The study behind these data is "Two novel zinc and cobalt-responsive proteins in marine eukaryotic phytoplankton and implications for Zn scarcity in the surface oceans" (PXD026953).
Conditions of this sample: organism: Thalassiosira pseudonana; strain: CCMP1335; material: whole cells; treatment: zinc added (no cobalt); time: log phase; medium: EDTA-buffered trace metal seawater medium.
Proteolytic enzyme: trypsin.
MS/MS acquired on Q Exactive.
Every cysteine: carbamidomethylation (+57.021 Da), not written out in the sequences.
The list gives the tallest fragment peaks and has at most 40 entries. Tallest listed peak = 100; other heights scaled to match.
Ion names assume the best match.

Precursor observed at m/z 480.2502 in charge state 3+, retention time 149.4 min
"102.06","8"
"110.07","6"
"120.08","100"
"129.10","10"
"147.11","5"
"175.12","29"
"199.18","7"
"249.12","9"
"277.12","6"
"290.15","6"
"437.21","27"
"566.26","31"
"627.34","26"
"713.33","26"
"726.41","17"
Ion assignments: immonium E at 102.06 | immonium F at 120.08 | y1 at 175.12 | int FE-28 at 249.12 | int FE at 277.12 | y2 at 290.15 | y3 at 437.21 | y4 at 566.26 | b6 at 627.34 | y5 at 713.33 | b7 at 726.41
Top hit: KAQLGEVFEFDR
Estimated confidence: 0.99
Mods: none | Matched intensity: 91% | Bonds covered: 6 of 11 | Precursor neutral mass: 1437.729 Da | Residues whose order the peaks leave open: K1-E6